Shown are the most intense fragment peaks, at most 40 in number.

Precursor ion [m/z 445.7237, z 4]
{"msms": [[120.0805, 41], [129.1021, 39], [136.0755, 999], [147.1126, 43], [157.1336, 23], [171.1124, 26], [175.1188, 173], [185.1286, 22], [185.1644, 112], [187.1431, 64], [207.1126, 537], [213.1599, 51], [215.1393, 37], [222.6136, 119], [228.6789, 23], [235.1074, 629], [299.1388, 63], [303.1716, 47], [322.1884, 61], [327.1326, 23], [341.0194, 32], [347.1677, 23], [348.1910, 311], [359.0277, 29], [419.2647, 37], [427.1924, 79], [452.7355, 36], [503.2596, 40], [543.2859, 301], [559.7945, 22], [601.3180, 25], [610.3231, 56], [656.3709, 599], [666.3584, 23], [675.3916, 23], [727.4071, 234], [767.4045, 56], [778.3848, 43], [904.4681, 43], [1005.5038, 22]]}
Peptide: YYAYTLTHTAEYRK
Confidence in the match: 0.99
Formula: C83H118N20O24; Intensity explained: 29%; Backbone bonds with an ion: 8 of 13; Stretches of unproven order: A3-Y4, A10-R13
Fragment matches:
147.11 → y1
666.36 → y5
767.40 → y6
904.47 → y7
452.74 → y7++
1005.50 → y8
503.26 → y8++
559.79 → y9++
610.32 → y10++
327.13 → b2
129.10 → y1-H2O
601.32 → y10-H2O++
299.14 → a2
136.08 → imm Y

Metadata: Digestion enzyme: trypsin. MS instrument: Q Exactive HF | fragmentation: HCD.